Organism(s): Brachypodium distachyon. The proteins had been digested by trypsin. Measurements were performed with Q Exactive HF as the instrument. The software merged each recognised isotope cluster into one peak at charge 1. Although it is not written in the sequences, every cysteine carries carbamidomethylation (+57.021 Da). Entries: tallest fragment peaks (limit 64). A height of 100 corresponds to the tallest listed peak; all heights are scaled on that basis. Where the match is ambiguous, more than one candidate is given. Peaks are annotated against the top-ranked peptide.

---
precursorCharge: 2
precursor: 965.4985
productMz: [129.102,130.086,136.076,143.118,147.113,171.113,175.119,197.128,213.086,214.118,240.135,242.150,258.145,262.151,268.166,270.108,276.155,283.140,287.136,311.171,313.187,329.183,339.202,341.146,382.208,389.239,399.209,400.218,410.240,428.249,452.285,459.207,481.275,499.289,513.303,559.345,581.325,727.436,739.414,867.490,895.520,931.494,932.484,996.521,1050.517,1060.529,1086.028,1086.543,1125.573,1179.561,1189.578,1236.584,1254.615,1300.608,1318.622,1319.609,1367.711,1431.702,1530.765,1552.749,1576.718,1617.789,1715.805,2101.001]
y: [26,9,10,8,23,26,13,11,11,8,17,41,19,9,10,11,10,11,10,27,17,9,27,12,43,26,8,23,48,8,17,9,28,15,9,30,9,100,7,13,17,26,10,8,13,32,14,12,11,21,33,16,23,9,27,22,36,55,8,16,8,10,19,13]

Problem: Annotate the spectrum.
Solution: 129.102 -> y1-H2O+ | 130.086 -> y1-NH3+ | 143.118 -> a2+ | 147.113 -> y1+ | 171.113 -> b2+ | 214.118 -> internal AAA | 242.150 -> b3+ | 258.145 -> y2-H2O+ | 276.155 -> y2+ | 313.187 -> b4+ | 329.183 -> internal AASV | 339.202 -> internal PAGL | 382.208 -> b5-H2O+ | 389.239 -> y3+ | 400.218 -> b5+ | 452.285 -> internal PAGLL | 481.275 -> b6-H2O+ | 499.289 -> b6+ | 559.345 -> y5+ | 581.325 -> internal PAGLLE | 727.436 -> y7+ | 867.490 -> y9-CH4SO+ | 931.494 -> y9+ | 1060.529 -> y10+ | 1125.573 -> y11-CH4SO+ | 1189.578 -> y11+ | 1254.615 -> y12-CH4SO+ | 1300.608 -> b13+ | 1318.622 -> y12+ | 1367.711 -> y13-CH4SO+ | 1431.702 -> y13+ | 1530.765 -> y14+ | 1617.789 -> y15+

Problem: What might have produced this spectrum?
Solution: VAAASVLEEEGM[Oxidation]PAGLLEK 0.99